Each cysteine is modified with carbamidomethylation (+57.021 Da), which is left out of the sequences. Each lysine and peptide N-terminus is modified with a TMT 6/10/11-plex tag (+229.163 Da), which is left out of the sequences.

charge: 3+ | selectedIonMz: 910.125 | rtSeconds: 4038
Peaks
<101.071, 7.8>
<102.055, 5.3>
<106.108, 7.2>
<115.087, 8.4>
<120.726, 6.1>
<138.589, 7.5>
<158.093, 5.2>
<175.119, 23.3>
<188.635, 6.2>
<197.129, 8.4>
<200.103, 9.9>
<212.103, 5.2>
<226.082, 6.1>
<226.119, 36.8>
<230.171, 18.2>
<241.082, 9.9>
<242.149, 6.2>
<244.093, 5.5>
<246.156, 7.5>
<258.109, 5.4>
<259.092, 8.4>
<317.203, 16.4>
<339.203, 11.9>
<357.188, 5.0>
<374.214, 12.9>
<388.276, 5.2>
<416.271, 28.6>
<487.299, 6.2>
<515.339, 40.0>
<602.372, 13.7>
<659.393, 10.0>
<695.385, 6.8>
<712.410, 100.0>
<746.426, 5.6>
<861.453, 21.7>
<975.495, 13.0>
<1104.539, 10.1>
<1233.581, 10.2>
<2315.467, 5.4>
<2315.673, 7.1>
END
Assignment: SVVSGSDNEEVAQEQIDPQIQAR
Assignment confidence: near certain, 99%
Monoisotopic mass: 2727.3514 Da
Matched intensity: 88%
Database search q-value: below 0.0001
Protein: Origin recognition complex subunit 3 (Orc3, Q9Y1B4)
Location: 670-692
Protein's organism: Drosophila melanogaster
Precursor neutral mass: 2727.353 Da
Interpreted peaks: y1 175.119; y2 246.156; y3 374.214; y4 487.299; y6 712.410; b1 317.203; b2 416.271; b3 515.339; b4 602.372; b5 659.393; b6 746.426; b7 861.453; b8 975.495; b9 1104.539; b10 1233.581; y1-NH3 158.093; y3-NH3 357.188; y6-NH3 695.385; a2 388.276; internal-AQ 200.103; internal-NE-H2O 226.082; internal-PQ 226.119; internal-EE-H2O 241.082; internal-QI 242.149; internal-NE 244.093; internal-QE 258.109; internal-EE 259.092; internal-PQI 339.203; immonium Q 101.071; immonium E 102.055; whole tag 230.171

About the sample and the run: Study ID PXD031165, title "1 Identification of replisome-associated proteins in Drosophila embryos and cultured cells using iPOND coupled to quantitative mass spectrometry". The sample analysed here came from Drosophila melanogaster. Sample details: material: whole embryos; time: 3-5 h after egg laying (post-MZT); extract: iPOND streptavidin pull-down of EdU-labelled nascent chromatin; multiplexed conditions: EdU pulse and thymidine chase replicates. The peptides come from proteins digested with trypsin. Method used for fragmentation: HCD.